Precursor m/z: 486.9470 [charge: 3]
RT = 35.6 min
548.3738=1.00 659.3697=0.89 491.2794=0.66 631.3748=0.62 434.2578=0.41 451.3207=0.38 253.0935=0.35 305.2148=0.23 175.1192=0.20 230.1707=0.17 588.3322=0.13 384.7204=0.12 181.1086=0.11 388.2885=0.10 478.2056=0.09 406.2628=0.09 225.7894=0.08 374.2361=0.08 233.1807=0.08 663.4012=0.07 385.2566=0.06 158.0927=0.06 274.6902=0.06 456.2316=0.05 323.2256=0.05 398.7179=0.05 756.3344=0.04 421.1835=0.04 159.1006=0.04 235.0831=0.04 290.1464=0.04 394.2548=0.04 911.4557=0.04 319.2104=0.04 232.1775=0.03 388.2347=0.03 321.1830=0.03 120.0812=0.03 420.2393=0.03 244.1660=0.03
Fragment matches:
| m/z | ion |
|---|---|
| 253.0935 | int. HD |
| 274.6902 | y2²⁺ |
| 305.2148 | cleaved tag |
| 398.7179 | b5²⁺ |
| 406.2628 | a1 |
| 421.1835 | int. PAHD |
| 434.2578 | b1 |
| 451.3207 | y1 |
| 456.2316 | b6²⁺ |
| 491.2794 | b2 |
| 548.3738 | y2 |
| 588.3322 | b3 |
| 631.3748 | a4 |
| 659.3697 | b4 |
| 663.4012 | y3 |
| 911.4557 | b6 |
Interpretation: (tmtpro)-EGPAHDPK(tmtpro)
Confidence: almost certain, 99%
Competing matches: -
Modifications: a TMTpro tag on the N-terminus and a TMTpro tag on K8; Formula: C52[13C]14H105N13[15N]4O19; Calculated monoisotopic mass: 1457.8124 Da; Precursor error: +4.7 ppm; Explained intensity: 76%; Bond coverage: 7 of 7; Neutral mass: 1457.819 Da

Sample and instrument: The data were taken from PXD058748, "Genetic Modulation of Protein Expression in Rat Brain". Organism of origin: Rattus norvegicus. Experimental condition: material: whole brain. Proteins were digested with trypsin. Instrument: Orbitrap Fusion (fragmentation by HCD).